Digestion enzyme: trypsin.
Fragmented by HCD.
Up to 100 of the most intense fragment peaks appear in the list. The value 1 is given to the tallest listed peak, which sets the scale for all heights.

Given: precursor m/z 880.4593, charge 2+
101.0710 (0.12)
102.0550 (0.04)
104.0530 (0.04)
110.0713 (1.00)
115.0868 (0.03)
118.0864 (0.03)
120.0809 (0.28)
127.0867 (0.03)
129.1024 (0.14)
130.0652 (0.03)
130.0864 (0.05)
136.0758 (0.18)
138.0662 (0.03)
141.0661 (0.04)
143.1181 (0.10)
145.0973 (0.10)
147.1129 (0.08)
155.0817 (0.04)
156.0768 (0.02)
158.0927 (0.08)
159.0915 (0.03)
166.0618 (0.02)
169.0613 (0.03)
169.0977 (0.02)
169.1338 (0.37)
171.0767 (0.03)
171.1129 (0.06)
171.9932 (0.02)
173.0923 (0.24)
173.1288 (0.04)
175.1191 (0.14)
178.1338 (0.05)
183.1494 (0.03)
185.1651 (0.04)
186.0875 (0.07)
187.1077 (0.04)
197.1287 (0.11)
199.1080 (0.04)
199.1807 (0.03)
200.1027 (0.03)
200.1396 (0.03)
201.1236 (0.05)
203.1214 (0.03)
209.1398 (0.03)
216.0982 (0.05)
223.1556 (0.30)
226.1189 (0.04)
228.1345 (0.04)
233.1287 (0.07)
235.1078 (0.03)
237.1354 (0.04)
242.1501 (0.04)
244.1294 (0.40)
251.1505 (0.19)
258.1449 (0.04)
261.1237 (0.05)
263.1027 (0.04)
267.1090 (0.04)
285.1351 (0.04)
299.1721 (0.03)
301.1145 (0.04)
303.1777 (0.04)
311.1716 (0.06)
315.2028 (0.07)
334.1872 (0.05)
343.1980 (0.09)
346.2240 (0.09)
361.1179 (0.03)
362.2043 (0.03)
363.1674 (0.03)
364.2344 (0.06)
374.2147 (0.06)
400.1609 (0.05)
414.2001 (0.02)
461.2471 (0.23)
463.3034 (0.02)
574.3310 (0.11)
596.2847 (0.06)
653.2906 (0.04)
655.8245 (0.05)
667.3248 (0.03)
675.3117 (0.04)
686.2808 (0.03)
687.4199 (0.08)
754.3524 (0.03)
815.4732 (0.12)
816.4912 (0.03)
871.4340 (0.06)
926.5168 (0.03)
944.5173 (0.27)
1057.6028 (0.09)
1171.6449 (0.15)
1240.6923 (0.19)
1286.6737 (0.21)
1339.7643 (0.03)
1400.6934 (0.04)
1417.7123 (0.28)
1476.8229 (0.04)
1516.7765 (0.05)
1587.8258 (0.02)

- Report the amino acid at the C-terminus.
  Arginine, R.

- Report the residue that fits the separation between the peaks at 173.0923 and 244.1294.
  Observed difference: 71.0371. Matching residue: alanine (A). Residue mass: 71.0371.

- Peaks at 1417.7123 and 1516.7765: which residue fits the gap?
  The spacing comes out at 99.0642. That corresponds to valine (V), residue mass 99.0684.

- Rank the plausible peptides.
  TAAVMDNIEQLISAQR
Assignment confidence: confident

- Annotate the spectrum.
  175.1191 y1, 303.1777 y2, 374.2147 y3, 461.2471 y4, 574.3310 y5, 687.4199 y6, 815.4732 y7, 944.5173 y8, 1057.6028 y9, 1171.6449 y10, 1286.6737 y11, 1417.7123 y12, 1516.7765 y13, 1587.8258 y14, 173.0923 b2, 244.1294 b3, 343.1980 b4, 158.0927 y1-NH3, 1400.6934 y12-NH3, 155.0817 b2-H2O, 226.1189 b3-H2O, 686.2808 b7-NH3, 145.0973 a2, 315.2028 a4, 242.1501 int AAV, 361.1179 int MDN, 101.0710 immonium Q, 102.0550 immonium E, 104.0530 immonium M

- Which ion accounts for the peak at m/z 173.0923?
  For m/z 173.0923, the assignment is b2: the first 2 residues (TA), charge 1+.

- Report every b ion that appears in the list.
  b2, b3 and b4.